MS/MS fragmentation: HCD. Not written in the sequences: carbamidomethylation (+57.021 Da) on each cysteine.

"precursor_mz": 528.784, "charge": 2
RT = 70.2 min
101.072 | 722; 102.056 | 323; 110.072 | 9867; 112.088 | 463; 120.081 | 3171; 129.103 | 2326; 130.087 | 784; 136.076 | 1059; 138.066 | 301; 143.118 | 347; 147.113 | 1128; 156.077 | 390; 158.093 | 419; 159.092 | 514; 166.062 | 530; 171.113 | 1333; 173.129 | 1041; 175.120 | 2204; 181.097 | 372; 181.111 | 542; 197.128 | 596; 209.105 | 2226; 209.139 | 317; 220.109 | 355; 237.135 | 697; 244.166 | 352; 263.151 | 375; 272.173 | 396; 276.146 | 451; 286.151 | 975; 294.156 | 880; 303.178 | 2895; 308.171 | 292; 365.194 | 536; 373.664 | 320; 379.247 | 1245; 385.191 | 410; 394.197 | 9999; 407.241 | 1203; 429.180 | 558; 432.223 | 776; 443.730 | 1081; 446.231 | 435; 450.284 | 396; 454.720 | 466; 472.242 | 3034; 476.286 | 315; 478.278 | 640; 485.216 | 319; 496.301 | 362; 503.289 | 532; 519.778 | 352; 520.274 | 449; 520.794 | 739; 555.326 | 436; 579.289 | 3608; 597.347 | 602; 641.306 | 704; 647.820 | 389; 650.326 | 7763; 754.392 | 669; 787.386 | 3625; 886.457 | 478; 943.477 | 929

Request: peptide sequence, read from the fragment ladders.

For the precursor at m/z 528.784 in charge state 2+, the neutral mass is 1055.553 Da.

y ions in order from the C-terminus, measured from water plus a proton (19.018):
y1 175.120: +156.102 = R
y2 303.178: +128.058 = Q
y3 432.223: +129.045 = perhaps E
y4 579.289: +147.066 = F
y5 650.326: +71.037 = A
y6 787.386: +137.060 = H
y7 886.457: +99.071 = V
y8 943.477: +57.020 = G
Gap from the last y ion to MH+: 113.08 = L/I

Start at 1.007 (a proton) and follow the b series from the N-terminus:
b2 171.113: +170.106 = a gap that fits A + V, or G + L/I (order open)
b4 407.241: +236.128 = a gap that fits H + V (order open)
b5 478.278: +71.037 = A
b7 754.392: +276.114 = a gap that fits E + F (order open)
What remains between the final b ion and the whole peptide (MH+, less water)? 284.16 = a gap that fits Q + R (order open)

That gives LGVHAF[129.045 Da]QR; these steps do not settle the rest. Leu and Ile weigh the same, so both are written L.

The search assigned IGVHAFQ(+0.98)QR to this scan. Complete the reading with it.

129.045 = Q(+0.98) (calculated 129.043)
The whole peptide comes to 1055.551 Da, against 1055.553 measured.

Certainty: 99%
Matched peaks: 101.072 Imm-Q, 110.072 Imm-H, 112.088 Imm-R-NH3, 120.081 Imm-F, 143.118 a2, 158.093 y1-NH3, 171.113 b2, 175.120 y1, 209.105 int(HA), 209.139 int(VH-CO), 237.135 int(VH), 286.151 y2-NH3, 294.156 int(GVH), 303.178 y2, 308.171 int(VHA), 365.194 int(GVHA), 379.247 a4, 394.197 y6 2+, 407.241 b4, 432.223 y3, 443.730 y7 2+, 450.284 a5, 472.242 y8 2+, 478.278 b5, 485.216 int(HAFQ(+0.98)), 519.778 p-H2O 2+, 520.274 p-NH3 2+, 579.289 y4, 650.326 y5, 754.392 b7, 787.386 y6, 886.457 y7, 943.477 y8